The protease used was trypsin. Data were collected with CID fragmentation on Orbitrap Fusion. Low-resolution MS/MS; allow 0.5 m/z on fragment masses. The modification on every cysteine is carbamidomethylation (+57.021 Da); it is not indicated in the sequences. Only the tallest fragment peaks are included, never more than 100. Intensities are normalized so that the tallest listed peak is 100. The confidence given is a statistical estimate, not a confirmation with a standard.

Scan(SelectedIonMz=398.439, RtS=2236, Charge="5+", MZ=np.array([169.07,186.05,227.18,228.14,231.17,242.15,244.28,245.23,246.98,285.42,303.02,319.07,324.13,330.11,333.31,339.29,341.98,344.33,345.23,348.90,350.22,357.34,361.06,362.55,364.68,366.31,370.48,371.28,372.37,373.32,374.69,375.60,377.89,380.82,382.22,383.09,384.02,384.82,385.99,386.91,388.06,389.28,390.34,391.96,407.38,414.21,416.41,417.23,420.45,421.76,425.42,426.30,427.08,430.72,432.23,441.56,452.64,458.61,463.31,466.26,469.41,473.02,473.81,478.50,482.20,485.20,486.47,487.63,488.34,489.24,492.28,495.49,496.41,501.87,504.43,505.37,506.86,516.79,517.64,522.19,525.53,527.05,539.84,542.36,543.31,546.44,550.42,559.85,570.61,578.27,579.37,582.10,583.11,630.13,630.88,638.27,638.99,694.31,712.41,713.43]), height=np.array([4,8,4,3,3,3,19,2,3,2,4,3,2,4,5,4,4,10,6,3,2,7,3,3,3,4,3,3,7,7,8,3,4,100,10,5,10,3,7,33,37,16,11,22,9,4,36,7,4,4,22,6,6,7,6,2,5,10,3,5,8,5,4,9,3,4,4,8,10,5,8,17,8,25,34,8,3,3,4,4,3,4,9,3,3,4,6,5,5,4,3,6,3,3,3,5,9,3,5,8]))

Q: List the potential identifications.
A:
1. HSFIVKHPSEIPEVLKK [99%]

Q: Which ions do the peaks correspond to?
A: y4++ 244.28, y10+++ 380.82, y3 388.06, b7++ 425.42, y8++ 478.50, b4 485.20, y14+++ 539.84, b6 712.41, y6 713.43

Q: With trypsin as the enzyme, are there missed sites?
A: The number of missed sites is 2: after K6 and K16.

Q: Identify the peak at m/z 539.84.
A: At m/z 539.84 the ion is y14+++, which denotes the last 14 residues (IVKHPSEIPEVLKK), charge 3+.

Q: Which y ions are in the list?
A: y3, y4, y6, y8, y10 and y14.

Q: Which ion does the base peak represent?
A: The m/z 380.82 peak is y10+++, meaning the last 10 residues (PSEIPEVLKK), charge 3+.